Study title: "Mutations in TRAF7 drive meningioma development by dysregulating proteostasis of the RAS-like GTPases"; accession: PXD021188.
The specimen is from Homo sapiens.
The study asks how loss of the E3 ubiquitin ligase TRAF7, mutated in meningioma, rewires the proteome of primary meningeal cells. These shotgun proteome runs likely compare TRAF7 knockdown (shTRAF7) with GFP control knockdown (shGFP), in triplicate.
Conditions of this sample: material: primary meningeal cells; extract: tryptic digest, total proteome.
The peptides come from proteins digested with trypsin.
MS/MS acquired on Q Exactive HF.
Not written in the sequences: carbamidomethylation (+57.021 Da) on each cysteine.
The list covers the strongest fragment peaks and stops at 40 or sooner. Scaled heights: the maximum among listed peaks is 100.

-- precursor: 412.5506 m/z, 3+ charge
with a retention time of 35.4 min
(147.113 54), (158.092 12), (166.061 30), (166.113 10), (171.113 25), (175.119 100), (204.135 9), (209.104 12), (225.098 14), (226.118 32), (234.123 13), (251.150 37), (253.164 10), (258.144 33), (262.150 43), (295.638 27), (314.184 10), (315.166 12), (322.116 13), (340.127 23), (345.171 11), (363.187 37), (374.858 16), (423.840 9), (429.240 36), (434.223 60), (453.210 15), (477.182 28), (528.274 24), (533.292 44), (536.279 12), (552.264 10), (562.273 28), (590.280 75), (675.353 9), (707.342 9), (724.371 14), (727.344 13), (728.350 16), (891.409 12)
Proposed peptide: IHSDHLVASEK [99%]
Mods: none
Elemental formula: C53H86N16O18
Theoretical neutral mass: 1234.6306 Da
Precursor mass error: -0.5 ppm
Explained intensity: 44%
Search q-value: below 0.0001
Residues the ladder does not order: S3-D4, S9-E10
Peak identities: 434.22 y4, 147.11 y1, 533.29 y5, 251.15 b2, 363.19 y3, 258.14 y2-H2O, 477.18 int. HSDH, 295.64 b5++, 171.11 int. VA, 340.13 int. HSD, 374.86 y10+++, 453.21 b4, 225.10 int. HS, 322.12 int. HSD-H2O, 209.10 y4-NH3++